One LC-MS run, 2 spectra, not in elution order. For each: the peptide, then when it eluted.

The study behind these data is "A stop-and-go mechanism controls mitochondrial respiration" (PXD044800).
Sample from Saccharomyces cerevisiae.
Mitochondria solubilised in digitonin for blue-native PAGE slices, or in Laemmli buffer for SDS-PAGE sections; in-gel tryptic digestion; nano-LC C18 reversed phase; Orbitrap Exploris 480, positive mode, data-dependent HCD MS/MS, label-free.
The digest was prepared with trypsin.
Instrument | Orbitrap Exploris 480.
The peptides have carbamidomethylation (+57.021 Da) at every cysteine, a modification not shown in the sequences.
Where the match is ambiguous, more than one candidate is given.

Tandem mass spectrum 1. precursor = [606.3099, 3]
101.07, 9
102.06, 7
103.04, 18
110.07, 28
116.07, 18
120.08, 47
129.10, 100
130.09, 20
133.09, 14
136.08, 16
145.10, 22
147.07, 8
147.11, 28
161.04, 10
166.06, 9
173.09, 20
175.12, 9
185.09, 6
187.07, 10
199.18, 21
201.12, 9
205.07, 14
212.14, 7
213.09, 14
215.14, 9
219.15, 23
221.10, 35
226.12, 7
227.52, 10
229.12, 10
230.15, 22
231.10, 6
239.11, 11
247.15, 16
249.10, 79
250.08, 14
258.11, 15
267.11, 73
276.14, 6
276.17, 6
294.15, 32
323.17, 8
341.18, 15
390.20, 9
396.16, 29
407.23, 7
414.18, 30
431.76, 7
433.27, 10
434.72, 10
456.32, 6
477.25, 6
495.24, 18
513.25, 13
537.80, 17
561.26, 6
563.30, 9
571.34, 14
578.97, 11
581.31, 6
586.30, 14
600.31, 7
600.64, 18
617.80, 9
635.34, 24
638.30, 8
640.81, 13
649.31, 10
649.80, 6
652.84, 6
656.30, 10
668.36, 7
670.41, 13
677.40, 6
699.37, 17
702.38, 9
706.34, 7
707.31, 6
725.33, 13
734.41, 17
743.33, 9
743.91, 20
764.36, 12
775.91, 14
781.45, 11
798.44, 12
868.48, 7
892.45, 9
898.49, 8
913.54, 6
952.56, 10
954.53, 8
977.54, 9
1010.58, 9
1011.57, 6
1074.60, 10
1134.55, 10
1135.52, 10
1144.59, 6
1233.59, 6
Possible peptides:
1. EHFVE[+14.0157]SPDKVDLIM[+15.9949]K, 90%
Fragment matches:
102.06 → a1
110.07 → imm. H
120.08 → imm. F
129.10 → y1-H2O
130.09 → y1-NH3
147.11 → y1
185.09 → internal-SP
201.12 → internal-DL-CO
213.09 → internal-PD
219.15 → internal-FV-CO
229.12 → internal-DL
230.15 → y2-CH4SO
231.10 → internal-E[+14.0157]S
239.11 → a2
247.15 → internal-FV
249.10 → b2-H2O
267.11 → b2
276.14 → y2-H2O
294.15 → y2
341.18 → internal-PDK
390.20 → y3-NH3
396.16 → b3-H2O
407.23 → y3
414.18 → b3
431.76 → y7++
495.24 → b4-H2O
513.25 → b4
537.80 → y9++
563.30 → y14+++
571.34 → y5-CH4SO
581.31 → y10++
600.31 → p-H2O+++
600.64 → p-NH3+++
635.34 → y5
638.30 → b5-H2O
649.31 → b11++
652.84 → y11++
656.30 → b5
668.36 → internal-PDKVDL
702.38 → y12++
725.33 → b6-H2O
734.41 → y6
743.33 → b6
743.91 → y13-CH4SO++
775.91 → y13++
913.54 → y8-CH4SO
977.54 → y8
1010.58 → y9-CH4SO
1074.60 → y9
1144.59 → y10-NH3
Recorded at 86.9 min

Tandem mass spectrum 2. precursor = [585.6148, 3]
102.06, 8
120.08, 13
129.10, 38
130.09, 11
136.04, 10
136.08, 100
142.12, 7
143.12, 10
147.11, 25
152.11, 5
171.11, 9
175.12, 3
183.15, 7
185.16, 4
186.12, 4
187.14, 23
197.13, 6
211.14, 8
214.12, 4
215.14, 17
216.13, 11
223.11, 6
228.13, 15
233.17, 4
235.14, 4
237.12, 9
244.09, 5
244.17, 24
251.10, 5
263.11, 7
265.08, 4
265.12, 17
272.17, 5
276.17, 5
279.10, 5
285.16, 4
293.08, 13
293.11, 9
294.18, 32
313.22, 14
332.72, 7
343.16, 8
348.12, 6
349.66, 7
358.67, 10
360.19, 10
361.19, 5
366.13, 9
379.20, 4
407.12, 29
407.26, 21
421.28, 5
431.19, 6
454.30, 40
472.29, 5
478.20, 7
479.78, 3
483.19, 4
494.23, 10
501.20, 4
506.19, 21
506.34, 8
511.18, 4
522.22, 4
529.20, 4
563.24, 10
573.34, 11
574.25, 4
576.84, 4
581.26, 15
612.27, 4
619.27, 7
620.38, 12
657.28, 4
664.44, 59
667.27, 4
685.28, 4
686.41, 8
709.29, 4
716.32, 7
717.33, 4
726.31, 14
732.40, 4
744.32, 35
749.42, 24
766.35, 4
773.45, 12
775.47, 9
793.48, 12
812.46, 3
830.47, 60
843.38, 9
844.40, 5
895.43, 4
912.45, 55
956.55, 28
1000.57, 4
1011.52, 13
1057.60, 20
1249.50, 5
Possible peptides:
1. SKYDSYVM[+31.9898]ENVLFK, 90%
Fragment matches:
102.06 → imm. E
120.08 → imm. F
129.10 → y1-H2O
130.09 → y1-NH3
136.08 → imm. Y
147.11 → y1
216.13 → b2
276.17 → y2-H2O
294.18 → y2
343.16 → internal-ENV
348.12 → internal-YDS-H2O
361.19 → b3-H2O
366.13 → internal-YDS
379.20 → b3
407.12 → internal-M[+31.9898]EN
407.26 → y3
494.23 → b4
506.19 → internal-VM[+31.9898]EN
506.34 → y4
529.20 → internal-YDSY
563.24 → b5-H2O
581.26 → b5
620.38 → y5
726.31 → b6-H2O
732.40 → y6-NH3
744.32 → b6
749.42 → y6
843.38 → b7
895.43 → y7-NH3
912.45 → y7
1011.52 → y8
1249.50 → b10
Recorded at 103.0 min